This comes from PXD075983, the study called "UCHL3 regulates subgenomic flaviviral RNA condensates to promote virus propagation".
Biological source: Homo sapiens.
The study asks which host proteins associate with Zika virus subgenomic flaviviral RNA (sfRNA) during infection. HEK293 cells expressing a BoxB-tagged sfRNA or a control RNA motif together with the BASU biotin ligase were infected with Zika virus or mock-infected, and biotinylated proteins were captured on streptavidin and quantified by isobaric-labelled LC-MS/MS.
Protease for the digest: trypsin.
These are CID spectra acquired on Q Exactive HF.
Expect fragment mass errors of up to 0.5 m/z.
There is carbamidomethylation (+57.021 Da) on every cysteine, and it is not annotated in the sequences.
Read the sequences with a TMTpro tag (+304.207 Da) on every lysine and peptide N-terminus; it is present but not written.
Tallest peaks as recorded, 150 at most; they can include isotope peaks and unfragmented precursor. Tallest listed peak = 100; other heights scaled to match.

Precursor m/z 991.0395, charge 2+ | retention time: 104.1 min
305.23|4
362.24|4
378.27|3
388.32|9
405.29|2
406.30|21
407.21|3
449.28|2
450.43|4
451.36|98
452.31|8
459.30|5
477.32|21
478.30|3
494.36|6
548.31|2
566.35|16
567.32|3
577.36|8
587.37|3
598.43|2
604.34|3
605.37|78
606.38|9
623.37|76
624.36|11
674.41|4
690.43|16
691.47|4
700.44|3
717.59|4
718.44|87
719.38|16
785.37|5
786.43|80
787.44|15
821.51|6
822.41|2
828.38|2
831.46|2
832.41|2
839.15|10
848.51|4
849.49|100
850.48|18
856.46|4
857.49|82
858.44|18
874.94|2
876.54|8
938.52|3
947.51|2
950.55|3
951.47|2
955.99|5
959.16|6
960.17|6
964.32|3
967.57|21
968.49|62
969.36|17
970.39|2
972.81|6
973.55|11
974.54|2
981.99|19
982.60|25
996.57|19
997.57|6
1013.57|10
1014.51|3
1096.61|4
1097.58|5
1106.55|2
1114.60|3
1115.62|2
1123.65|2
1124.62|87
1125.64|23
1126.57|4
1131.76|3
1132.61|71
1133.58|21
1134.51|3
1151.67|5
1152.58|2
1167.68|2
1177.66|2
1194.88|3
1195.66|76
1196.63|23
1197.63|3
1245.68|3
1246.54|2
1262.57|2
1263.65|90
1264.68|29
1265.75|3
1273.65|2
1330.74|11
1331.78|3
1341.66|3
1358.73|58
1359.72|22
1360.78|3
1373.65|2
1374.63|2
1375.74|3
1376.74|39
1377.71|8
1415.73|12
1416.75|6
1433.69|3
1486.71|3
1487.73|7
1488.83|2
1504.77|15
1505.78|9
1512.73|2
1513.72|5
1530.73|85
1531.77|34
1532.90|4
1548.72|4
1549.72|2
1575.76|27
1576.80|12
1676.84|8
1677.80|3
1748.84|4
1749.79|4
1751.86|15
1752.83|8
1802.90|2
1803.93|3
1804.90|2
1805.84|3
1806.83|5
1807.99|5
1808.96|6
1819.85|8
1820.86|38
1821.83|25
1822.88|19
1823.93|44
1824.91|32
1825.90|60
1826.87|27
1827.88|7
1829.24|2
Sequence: TAQIMFQAYGDK - 99%
Modifications: only the fixed ones | Formula: C77[13C]14H143N17[15N]4O25S | Bond coverage: 11 of 11 | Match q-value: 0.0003 | From protein: Acetyl-CoA carboxylase 1 (ACACA, Q13085)
Fragment annotation:
a1 378.27
b1 406.30
b1 iso1 407.21
a2 449.28
y1 451.36
y1 iso1 452.31
b2-H2O 459.30
b2 477.32
b2 iso1 478.30
y2-H2O 548.31
y2 566.35
y2 iso1 567.32
a3 577.36
b3-H2O 587.37
b3 605.37
y3 623.37
y3 iso1 624.36
a4 690.43
b4-H2O 700.44
b4 718.44
b4 iso1 719.38
y4 786.43
y4 iso1 787.44
a5 821.51
b5-H2O 831.46
b5-NH3 832.41
b5 849.49
b5 iso1 850.48
y5 857.49
y5 iso1 858.44
y6-H2O 967.57
parent-H2O++ 981.99
b6 996.57
b6 iso1 997.57
a7 1096.61
y7-H2O 1114.60
b7 1124.62
b7 iso1 1125.64
y7 1132.61
y7 iso1 1133.58
b8-H2O 1177.66
b8 1195.66
b8 iso1 1196.63
y8-H2O 1245.68
y8 1263.65
y8 iso1 1264.68
a9 1330.74
b9-NH3 1341.66
b9 1358.73
y9 1376.74
y9 iso1 1377.71
b10 1415.73
b10 iso1 1416.75
y10-H2O 1486.71
y10-NH3 1487.73
y10-NH3 iso1 1488.83
y10 1504.77
y10 iso1 1505.78
b11-H2O 1512.73
b11-NH3 1513.72
b11 1530.73
b11 iso1 1531.77
y11 1575.76
y11 iso1 1576.80